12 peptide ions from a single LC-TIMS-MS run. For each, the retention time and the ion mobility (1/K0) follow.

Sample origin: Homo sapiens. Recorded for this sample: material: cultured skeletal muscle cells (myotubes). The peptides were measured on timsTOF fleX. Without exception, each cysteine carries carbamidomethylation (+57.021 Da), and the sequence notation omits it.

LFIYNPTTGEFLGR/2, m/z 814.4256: 42.9 min, 1/K0 0.955
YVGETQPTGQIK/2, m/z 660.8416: 12.7 min, 1/K0 0.862
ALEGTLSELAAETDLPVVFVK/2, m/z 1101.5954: 57.5 min, 1/K0 1.122
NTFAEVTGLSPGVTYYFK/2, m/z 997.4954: 44.9 min, 1/K0 1.050
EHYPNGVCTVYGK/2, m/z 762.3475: 14.4 min, 1/K0 0.907
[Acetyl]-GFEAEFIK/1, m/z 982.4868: 36.4 min, 1/K0 1.272
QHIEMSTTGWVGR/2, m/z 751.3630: 21.0 min, 1/K0 0.902
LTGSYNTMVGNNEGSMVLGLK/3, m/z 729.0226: 35.8 min, 1/K0 0.873
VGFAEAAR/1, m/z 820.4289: 19.8 min, 1/K0 1.032
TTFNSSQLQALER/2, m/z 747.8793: 26.1 min, 1/K0 0.927
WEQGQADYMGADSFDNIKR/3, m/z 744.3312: 26.5 min, 1/K0 0.889
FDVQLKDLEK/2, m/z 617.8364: 25.8 min, 1/K0 0.883